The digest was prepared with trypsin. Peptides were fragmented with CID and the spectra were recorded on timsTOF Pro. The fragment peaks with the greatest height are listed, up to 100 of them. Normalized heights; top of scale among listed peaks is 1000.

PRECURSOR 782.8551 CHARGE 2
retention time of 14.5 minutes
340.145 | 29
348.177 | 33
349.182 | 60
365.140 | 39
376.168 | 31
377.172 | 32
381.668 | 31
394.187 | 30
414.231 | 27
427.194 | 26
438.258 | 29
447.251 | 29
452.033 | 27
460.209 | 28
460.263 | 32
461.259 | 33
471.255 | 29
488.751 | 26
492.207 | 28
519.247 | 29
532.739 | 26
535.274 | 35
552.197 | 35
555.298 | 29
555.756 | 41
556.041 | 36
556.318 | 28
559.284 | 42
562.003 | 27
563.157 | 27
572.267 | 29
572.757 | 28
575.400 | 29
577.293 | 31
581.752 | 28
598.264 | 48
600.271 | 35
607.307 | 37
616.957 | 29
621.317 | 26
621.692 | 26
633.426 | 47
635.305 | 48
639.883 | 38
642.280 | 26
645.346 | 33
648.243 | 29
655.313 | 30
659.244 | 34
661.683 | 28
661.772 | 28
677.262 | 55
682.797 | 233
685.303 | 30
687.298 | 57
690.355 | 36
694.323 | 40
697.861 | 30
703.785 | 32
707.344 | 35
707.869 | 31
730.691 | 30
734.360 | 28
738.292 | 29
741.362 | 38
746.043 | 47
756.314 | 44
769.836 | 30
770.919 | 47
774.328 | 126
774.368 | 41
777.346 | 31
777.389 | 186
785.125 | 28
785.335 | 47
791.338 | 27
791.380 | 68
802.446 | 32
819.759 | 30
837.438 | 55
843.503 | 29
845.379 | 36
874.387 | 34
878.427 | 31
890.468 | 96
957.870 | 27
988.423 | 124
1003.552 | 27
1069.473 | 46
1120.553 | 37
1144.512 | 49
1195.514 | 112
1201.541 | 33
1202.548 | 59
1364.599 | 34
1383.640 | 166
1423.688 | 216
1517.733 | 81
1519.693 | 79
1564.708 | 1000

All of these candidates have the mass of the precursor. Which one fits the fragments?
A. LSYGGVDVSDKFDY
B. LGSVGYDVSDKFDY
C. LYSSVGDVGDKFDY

A. Series b and y, matched ions: 13 for A, 9 for B and 6 for C.

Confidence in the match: secure, 99%
Interpreted peaks: 572.267 -> y4 | 687.298 -> y5 | 774.328 -> y6 | 988.423 -> y8 | 1144.512 -> y10 | 572.757 -> y10^2 | 1201.541 -> y11 | 1364.599 -> y12 | 682.797 -> y12^2 | 577.293 -> b6 | 791.380 -> b8 | 878.427 -> b9 | 1383.640 -> b13 | 756.314 -> y6-18 | 1069.473 -> y9-18 | 559.284 -> b6-18 | 1564.708 -> parent